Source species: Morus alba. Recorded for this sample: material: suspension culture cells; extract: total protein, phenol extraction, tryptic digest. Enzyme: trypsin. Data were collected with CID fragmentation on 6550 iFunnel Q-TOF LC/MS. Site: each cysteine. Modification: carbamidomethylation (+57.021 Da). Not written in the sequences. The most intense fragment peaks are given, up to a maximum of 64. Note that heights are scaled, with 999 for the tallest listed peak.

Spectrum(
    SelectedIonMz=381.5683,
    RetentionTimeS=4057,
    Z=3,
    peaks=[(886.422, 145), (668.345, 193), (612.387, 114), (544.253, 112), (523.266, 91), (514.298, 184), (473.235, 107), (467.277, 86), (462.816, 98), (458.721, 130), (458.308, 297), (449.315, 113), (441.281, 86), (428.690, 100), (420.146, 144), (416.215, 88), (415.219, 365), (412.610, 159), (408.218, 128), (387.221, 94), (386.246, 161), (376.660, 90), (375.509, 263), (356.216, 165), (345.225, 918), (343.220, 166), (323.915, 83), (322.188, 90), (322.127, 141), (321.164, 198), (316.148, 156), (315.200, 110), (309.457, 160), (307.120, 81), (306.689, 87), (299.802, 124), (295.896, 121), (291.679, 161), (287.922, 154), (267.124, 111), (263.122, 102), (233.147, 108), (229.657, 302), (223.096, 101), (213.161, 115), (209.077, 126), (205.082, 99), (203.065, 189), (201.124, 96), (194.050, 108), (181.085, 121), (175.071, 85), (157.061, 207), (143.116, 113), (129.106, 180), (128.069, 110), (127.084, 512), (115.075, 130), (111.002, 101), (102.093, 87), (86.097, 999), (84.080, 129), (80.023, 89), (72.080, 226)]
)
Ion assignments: y3 345.225, y4 458.308, y4²⁺ 229.657, b2 203.065, b3 316.148, b4 415.219, y4-NH3 441.281, y5-NH3 612.387, y5-NH3²⁺ 306.689, a2 175.071, a4 387.221, imm(V) 72.080, imm(L/I) 86.097
Sequence: SDIVVK(carb)IGLR (fairly confident)
Elemental formula: C50H91N15O15; Theoretical neutral mass: 1141.6819 Da; Precursor error: +1.0 ppm; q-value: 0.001; Neutral mass: 1141.683 Da